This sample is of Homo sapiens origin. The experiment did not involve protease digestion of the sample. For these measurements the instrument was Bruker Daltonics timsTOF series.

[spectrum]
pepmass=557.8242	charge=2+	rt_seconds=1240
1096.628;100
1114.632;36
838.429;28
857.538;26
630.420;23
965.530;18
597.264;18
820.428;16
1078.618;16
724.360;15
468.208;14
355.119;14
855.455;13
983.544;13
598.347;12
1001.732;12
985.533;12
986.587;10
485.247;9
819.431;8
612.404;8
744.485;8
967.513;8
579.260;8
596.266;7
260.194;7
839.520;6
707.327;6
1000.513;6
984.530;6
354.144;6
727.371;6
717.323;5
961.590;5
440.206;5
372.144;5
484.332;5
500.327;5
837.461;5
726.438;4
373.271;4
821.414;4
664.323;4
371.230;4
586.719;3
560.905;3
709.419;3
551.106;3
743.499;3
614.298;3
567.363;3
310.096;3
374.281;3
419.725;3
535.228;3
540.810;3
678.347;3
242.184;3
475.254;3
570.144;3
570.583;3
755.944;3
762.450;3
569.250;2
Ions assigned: 260.19 y(2); 373.27 y(3); 630.42 y(5); 743.50 y(6); 857.54 y(7); 986.59 y(8); 372.14 b(3); 485.25 b(4); 614.30 b(5); 855.46 b(7); 983.54 b(8); 242.18 y(2)-H2O; 484.33 y(4)-NH3; 612.40 y(5)-H2O; 839.52 y(7)-H2O; 354.14 b(3)-H2O; 355.12 b(3)-NH3; 468.21 b(4)-NH3; 596.27 b(5)-H2O; 597.26 b(5)-NH3; 724.36 b(6)-H2O; 837.46 b(7)-H2O; 838.43 b(7)-NH3; 419.73 b(7)-NH3^2; 965.53 b(8)-H2O; 1114.63 precursor; 371.23 LEK internal
Peptide candidates:
1. QENLEKLKI, 0.99
Modifications: none
Elemental formula: C49H87N13O16
Monoisotopic mass: 1113.6394 Da
Precursor mass error: -5.0 ppm
Cleavages seen: 8 of 8
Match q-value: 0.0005
Protein: Dedicator of cytokinesis protein 2 (DOCK2, Q92608)
Protein's organism: Homo sapiens
Measured neutral mass: 1113.634 Da